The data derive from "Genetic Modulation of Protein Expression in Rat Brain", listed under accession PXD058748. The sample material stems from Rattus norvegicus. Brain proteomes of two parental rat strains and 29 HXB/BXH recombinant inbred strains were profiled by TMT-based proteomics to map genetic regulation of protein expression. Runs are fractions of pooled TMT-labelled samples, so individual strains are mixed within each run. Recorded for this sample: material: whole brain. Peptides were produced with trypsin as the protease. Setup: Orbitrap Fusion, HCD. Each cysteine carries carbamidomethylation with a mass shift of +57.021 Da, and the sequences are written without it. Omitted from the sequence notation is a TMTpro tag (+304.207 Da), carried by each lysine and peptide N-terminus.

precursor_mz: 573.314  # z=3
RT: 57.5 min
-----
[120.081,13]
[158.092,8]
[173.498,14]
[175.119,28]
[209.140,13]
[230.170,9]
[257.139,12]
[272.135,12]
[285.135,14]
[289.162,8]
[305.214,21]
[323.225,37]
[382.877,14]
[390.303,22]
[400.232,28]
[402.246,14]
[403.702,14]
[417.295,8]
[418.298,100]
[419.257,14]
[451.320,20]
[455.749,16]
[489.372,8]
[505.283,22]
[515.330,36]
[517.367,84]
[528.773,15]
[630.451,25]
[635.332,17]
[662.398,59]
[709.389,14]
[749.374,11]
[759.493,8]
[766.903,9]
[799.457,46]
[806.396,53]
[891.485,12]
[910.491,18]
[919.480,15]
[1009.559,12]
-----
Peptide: NSENGIHFLLNR (firm, 99%)
Calculated monoisotopic mass: 1716.9232 Da
Explained intensity: 48%
Cleavages seen: 10 of 11
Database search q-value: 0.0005
Precursor neutral mass: 1716.920 Da
Order not fixed by the main ion series: S2-E3
Annotated peaks: y1 175.119; y2 289.162; y3 402.246; y4 515.330; y5 662.398; y6 799.457; y6^2+ 400.232; b1 419.257; b3 635.332; b4 749.374; b5 806.396; b6 919.480; b7^2+ 528.773; y1-17 158.092; y2-17 272.135; a6 891.485; internal HF-28 257.139; internal HF 285.135; immonium F 120.081; cleaved tag 305.214